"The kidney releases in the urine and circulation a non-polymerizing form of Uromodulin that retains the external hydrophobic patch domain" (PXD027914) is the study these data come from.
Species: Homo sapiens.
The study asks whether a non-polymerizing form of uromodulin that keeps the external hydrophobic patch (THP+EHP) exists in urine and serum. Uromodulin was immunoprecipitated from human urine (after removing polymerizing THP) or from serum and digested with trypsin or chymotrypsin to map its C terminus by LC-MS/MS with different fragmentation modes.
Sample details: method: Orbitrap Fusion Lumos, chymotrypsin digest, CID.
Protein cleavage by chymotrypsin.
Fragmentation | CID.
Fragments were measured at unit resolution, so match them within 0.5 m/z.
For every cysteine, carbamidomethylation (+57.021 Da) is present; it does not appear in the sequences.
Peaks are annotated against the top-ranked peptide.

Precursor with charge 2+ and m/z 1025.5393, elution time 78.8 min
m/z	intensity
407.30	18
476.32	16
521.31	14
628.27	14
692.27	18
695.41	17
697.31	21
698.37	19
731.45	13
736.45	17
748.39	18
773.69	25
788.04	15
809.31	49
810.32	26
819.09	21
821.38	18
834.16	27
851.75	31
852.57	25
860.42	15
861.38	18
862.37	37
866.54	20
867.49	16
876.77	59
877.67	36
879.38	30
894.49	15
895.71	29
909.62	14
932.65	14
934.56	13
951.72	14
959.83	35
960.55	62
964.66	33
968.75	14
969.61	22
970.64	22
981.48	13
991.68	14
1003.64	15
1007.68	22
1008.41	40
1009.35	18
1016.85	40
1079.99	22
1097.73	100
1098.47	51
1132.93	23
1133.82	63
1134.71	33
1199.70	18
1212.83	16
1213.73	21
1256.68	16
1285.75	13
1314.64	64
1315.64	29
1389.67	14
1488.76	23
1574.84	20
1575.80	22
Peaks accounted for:
m/z 476.32: y4
m/z 736.45: y6 +FI
m/z 1199.70: b10
m/z 1314.64: b11 +D
m/z 1574.84: b13 +FI
m/z 788.04: b13 2+
m/z 895.71: b15 2+ +KS
m/z 731.45: b12 2+ or y12-H2O 2+
m/z 1016.85: precursor-H2O 2+
m/z 1315.64: b11 isotope
m/z 1575.80: b13 isotope
Proposed peptide: VISDRKELEEDFIKSEL
Posterior probability: 90%
Next best: none
Mods: none; Precursor error: +0.5 ppm; Bonds covered: 4 of 16; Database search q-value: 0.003; Neutral mass: 2049.064 Da; Residues whose order the peaks leave open: V1-E10, F12-I13, K14-S15, E16-L17